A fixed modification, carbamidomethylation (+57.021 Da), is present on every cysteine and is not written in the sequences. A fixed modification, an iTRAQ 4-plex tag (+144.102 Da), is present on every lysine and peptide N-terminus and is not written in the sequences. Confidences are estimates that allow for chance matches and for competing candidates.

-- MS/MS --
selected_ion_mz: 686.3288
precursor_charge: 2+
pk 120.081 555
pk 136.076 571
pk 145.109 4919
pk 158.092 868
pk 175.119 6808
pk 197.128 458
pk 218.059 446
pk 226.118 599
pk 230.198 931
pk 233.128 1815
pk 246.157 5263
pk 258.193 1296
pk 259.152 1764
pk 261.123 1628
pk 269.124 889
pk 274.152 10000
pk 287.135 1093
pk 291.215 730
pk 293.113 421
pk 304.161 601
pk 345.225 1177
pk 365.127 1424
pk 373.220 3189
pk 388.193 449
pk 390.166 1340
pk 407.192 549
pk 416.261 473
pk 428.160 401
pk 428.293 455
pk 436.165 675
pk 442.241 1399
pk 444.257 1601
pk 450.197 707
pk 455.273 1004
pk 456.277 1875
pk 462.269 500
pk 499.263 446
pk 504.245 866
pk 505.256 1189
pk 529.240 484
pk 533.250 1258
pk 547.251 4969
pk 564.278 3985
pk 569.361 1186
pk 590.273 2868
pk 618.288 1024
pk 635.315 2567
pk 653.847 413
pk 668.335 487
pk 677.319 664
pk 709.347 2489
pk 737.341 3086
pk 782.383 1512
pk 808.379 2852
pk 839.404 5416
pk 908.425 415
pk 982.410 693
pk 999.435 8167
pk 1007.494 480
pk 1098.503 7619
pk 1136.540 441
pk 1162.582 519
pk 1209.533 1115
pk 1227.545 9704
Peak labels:
  120.081 immonium F
  136.076 immonium Y
  145.109 cleaved tag
  158.092 y1-17
  175.119 y1
  218.059 internal-CG
  233.128 internal-PY-28
  246.157 a1
  261.123 internal-PY
  274.152 b1
  287.135 y2-17
  293.113 internal-YE
  304.161 y2
  345.225 a2
  365.127 internal-CGF
  373.220 b2
  390.166 internal-PYE
  436.165 internal-CGFA
  450.197 y3-17
  505.256 a3
  533.250 b3
  547.251 y4-17
  564.278 y4
  590.273 b4
  618.288 y5-17
  635.315 y5
  677.319 precursor-18^2
  709.347 a5
  737.341 b5
  782.383 y6
  808.379 b6
  839.404 y7
  982.410 y8-17
  999.435 y8
  1098.503 y9
Leading candidate: EVCGFAPYER - firm
Monoisotopic mass: 1370.6411 Da | Mass error: +1.4 ppm | Explained intensity: 75% | Bond coverage: 8 of 9 | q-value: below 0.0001 | Protein match: Large ribosomal subunit protein eL36 (Rpl36, P47964) | Protein's organism: Mus musculus | Measured neutral mass: 1370.643 Da | Stretches of unproven order: P7-Y8

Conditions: The sample was obtained from Mus musculus. The sample: material: sperm; itraq mix: Cmtm4 knockout and wild type. enzyme=trypsin. Mass spectrometer: Q Exactive.